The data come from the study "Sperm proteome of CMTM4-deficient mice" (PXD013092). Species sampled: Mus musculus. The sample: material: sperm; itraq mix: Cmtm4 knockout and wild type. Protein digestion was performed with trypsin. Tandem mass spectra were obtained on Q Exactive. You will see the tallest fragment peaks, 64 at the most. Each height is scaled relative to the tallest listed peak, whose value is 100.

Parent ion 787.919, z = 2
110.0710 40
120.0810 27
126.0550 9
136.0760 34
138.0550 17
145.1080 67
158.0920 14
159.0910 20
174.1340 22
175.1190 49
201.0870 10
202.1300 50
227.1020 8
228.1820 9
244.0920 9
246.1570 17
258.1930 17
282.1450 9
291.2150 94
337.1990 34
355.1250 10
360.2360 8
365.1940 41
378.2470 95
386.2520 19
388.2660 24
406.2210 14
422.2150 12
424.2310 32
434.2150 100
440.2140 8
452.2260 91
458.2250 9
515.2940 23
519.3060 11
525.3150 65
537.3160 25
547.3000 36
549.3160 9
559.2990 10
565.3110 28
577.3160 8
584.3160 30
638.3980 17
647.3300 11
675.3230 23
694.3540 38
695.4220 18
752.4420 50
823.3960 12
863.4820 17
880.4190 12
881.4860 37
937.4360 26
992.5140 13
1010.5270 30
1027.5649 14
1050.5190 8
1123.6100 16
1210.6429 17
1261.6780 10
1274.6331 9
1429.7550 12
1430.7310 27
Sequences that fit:
#1 (itraq4)-GYSIEEGGLFSK(itraq4), high
Modified residues: an iTRAQ 4-plex tag on the N-terminus and an iTRAQ 4-plex tag on K12
Chemical formula: C66[13C]6H111N15[15N]2O22
Monoisotopic mass: 1573.8232 Da
Matched intensity: 70%
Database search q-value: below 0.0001
Neutral mass: 1573.823 Da
Order not fixed by the main ion series: none
Fragment matches: 120.0810 [imm. F], 136.0760 [imm. Y], 145.1080 [cleaved tag], 174.1340 [a1], 202.1300 [b1], 244.0920 [int. EGG], 291.2150 [y1], 337.1990 [a2], 360.2360 [y2-H2O], 365.1940 [b2], 378.2470 [y2], 424.2310 [a3], 434.2150 [b3-H2O], 452.2260 [b3], 525.3150 [y3], 537.3160 [a4], 547.3000 [b4-H2O], 565.3110 [b4], 638.3980 [y4], 694.3540 [b5], 695.4220 [y5], 752.4420 [y6], 823.3960 [b6], 863.4820 [y7-H2O], 880.4190 [b7], 881.4860 [y7], 937.4360 [b8], 992.5140 [y8-H2O], 1010.5270 [y8], 1050.5190 [b9], 1123.6100 [y9], 1210.6429 [y10]